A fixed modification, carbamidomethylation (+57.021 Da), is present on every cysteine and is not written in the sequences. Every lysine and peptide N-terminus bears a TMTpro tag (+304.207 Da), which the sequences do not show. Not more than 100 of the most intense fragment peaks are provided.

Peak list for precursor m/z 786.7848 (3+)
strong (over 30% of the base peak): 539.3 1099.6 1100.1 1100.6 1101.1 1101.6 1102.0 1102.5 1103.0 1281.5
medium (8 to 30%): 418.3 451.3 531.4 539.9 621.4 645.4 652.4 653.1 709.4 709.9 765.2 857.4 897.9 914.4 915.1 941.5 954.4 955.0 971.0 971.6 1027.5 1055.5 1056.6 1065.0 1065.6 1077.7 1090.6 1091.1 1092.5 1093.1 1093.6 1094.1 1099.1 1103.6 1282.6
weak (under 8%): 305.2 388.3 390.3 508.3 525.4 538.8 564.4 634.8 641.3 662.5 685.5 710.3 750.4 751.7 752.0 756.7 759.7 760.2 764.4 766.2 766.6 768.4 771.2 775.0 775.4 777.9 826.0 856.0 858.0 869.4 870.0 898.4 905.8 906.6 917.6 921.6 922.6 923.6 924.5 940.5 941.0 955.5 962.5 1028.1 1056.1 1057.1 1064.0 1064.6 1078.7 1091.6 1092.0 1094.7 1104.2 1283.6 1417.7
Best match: LLNKPENCCGLK
Conf.: secure, 99%
Chemical formula: C84[13C]21H179N21[15N]6O28S2
Monoisotopic mass: 2357.3381 Da
Precursor mass error: -2.3 ppm
Matched intensity: 26%
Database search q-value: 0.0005
Order not fixed by the main ion series: P5-E6
Peak identities: a1 390.3 | b1 418.3 | y1 451.3 | b2 531.4 | b4^2+ 539.3 | y2 564.4 | y3 621.4 | y8^2+ 641.3 | b3 645.4 | b6^2+ 652.4 | b7^2+ 709.4 | y9^2+ 857.4 | b10^2+ 897.9 | y10^2+ 914.4 | y5 941.5 | b11^2+ 954.4 | y11^2+ 971.0 | y6 1055.5 | b4 1077.7 | b4 iso1 1078.7 | y8 1281.5 | y8 iso1 1282.6 | b7 1417.7

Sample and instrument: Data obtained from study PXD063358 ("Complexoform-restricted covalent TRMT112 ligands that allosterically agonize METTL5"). The sample material stems from Homo sapiens. Recorded for this sample: strain: Ramos; material: cells; extract: streptavidin enrichment of probe-labelled proteins (protein-directed ABPP); method: TMT multiplex, MS3, Orbitrap; multiplexed conditions: DMSO or competitors FWG-1A, FWG-1B, FWG-2A, FWG-2B (50 µM, 3 h) followed by alkyne probes FWG-3A, FWG-3B, FWG-4A, FWG-4B (10 µM, 1 h); fraction: 10. The protease used was trypsin. Tandem mass spectra were obtained by CID. Expect fragment mass errors of up to 0.5 m/z.